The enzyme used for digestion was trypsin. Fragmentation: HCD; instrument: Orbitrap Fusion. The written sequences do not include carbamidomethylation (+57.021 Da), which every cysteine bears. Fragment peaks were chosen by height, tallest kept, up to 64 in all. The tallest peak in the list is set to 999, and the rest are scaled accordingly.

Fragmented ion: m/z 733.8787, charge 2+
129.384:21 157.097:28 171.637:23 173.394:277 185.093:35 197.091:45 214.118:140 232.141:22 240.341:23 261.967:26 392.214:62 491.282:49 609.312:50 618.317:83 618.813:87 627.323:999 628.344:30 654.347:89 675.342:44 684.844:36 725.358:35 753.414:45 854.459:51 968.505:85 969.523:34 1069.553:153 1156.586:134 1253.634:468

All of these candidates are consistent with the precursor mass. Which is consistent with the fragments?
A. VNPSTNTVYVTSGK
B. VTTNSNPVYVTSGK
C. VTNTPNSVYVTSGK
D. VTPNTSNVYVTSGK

A = VNPSTNTVYVTSGK. The number of matched b and y ions is 11 for A, 4 for B, 4 for C and 4 for D.

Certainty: secure, 99%
Identified fragments: 627.323 y12++; 1253.634 y12; 1069.553 y10; 214.118 b2; 1156.586 y11; 654.347 y6; 618.813 y12-NH3++; 968.505 y9; 618.317 y12-H2O++; 392.214 y4; 854.459 y8; 491.282 y5; 197.091 b2-NH3; 753.414 y7; 675.342 y13-H2O++; 185.093 internal-PS; 157.097 internal-PS-CO